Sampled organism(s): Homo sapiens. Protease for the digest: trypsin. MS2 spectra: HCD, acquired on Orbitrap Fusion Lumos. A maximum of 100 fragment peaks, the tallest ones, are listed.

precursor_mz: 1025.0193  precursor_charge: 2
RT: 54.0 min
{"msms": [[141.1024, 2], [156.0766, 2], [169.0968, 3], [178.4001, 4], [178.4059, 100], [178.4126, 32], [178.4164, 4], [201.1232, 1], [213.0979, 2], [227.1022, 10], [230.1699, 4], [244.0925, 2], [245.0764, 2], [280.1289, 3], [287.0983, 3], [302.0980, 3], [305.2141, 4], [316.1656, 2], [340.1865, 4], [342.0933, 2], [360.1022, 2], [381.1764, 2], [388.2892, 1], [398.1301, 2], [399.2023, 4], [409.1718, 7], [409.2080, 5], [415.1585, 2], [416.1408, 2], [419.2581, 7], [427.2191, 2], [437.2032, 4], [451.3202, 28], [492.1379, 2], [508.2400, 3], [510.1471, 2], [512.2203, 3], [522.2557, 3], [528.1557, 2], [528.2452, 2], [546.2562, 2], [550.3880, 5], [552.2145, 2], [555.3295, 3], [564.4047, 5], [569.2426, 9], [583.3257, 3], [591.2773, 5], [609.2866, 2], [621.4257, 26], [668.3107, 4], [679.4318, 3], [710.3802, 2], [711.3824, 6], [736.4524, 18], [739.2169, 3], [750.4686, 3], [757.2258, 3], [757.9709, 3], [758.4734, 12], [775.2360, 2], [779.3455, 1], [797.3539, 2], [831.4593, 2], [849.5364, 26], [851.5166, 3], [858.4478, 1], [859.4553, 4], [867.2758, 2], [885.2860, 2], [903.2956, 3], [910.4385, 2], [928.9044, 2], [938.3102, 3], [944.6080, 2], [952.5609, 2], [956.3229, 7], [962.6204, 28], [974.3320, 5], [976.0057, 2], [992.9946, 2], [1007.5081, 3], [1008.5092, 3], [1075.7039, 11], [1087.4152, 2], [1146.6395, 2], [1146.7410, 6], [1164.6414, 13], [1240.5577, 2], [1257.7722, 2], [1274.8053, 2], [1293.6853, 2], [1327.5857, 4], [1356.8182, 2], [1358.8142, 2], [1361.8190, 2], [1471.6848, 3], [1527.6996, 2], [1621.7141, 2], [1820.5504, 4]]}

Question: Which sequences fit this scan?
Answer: EDDEGGGDQAIILDGIK(+304.21)
Assignment confidence: 0.99

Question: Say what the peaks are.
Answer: 244.09: internal EGG; 245.08: b2; 287.10: internal GGGD; 302.10: internal DEG; 305.21: whole tag; 342.09: b3-H2O; 360.10: b3; 451.32: y1; 528.16: b5-H2O; 564.40: y2; 621.43: y3; 736.45: y4; 757.23: b8-H2O; 775.24: b8; 849.54: y5; 885.29: b9-H2O; 903.30: b9; 944.61: y6-H2O; 956.32: b10-H2O; 962.62: y6; 974.33: b10; 1075.70: y7; 1087.42: b11; 1146.74: y8; 1257.77: y9-NH3; 1274.81: y9

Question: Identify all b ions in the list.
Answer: b2, b3, b8, b9, b10 and b11.

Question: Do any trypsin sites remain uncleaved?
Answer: Count: 0.

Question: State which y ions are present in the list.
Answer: y1, y2, y3, y4, y5, y6, y7, y8 and y9.

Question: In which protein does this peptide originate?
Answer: Exosome complex component RRP45 (EXOSC9, Q06265), residues 356 to 372.